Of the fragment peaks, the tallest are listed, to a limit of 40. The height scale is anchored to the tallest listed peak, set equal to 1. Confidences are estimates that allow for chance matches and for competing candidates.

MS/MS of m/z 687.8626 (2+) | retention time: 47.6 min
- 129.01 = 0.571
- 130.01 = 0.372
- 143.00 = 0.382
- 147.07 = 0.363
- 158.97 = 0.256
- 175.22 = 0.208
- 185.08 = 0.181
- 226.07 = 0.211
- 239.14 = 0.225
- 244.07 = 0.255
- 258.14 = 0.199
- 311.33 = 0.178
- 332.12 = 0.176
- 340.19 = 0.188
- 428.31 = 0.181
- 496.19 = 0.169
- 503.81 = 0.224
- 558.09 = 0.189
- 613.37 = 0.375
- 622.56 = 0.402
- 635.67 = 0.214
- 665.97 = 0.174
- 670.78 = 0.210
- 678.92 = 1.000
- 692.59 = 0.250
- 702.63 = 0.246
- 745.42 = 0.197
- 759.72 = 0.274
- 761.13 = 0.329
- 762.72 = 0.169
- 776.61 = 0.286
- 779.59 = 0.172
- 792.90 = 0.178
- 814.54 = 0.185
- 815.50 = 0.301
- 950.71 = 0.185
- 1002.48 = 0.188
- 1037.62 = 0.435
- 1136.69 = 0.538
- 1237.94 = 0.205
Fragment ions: prec-H2O(2+) 678.92; y5 613.37; y6 776.61; b8(2+) 503.81; y1 175.22; b6-NH3 745.42; b3-NH3 340.19; b6 762.72
Sequences that fit:
* KLDLEYPFHGR - 0.90
Mods: none
Precursor mass error: +1.1 ppm
Intensity explained: 24%
Bond coverage: 4 of 10
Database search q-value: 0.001
Order not shown by the fragments: K1-E5, P7-F8, H9-G10

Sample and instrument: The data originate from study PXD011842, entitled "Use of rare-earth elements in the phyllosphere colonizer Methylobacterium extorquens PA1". The sample under study is from Methylorubrum extorquens PA1. The sample: strain: PA1; material: bacterial cells. The proteins underwent trypsin digestion. The instrument was Orbitrap Fusion, and the fragmentation method was HCD. Fragments were measured at unit resolution, so match them within 0.5 m/z.